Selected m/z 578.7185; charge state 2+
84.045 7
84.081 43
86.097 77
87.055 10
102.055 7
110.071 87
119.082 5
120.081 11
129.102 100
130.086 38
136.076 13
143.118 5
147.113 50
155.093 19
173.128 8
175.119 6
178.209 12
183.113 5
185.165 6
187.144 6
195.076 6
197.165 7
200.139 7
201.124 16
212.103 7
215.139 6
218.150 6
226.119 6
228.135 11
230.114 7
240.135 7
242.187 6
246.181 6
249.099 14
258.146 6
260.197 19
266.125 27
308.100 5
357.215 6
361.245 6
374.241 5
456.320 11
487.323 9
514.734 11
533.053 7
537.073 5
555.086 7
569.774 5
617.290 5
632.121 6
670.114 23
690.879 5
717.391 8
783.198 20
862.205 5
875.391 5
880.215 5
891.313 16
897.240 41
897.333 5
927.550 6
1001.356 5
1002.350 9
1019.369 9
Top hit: [+42.0106]-N[+0.9840]S[+79.9663]DDN[+0.9840]NLLK
How sure: more likely than not
Could also be: [+42.0106]-N[+0.9840]S[+79.9663]DDNN[+0.9840]LLK - less likely; [+42.0106]-NS[+79.9663]DDN[+0.9840]NLLK selected as M+1 - less likely
Neutral mass: 1155.422 Da
Matched peaks (top candidate):
147.11: y1
260.20: y2
487.32: y4
717.39: y6
555.09: b4
670.11: b5
897.24: b7
129.10: y1-H2O
130.09: y1-NH3
242.19: y2-H2O
537.07: b4-H2O
880.22: b7-NH3
84.08: K-NH3 immonium
86.10: L/I immonium
87.06: N immonium

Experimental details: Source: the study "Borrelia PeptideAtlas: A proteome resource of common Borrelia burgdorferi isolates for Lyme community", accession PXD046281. Taxon: Borreliella burgdorferi. Sample conditions: run type: fraction series; strain: B31-5A4; extract: total proteome, high pH reversed-phase fractionation; fraction: fraction 13.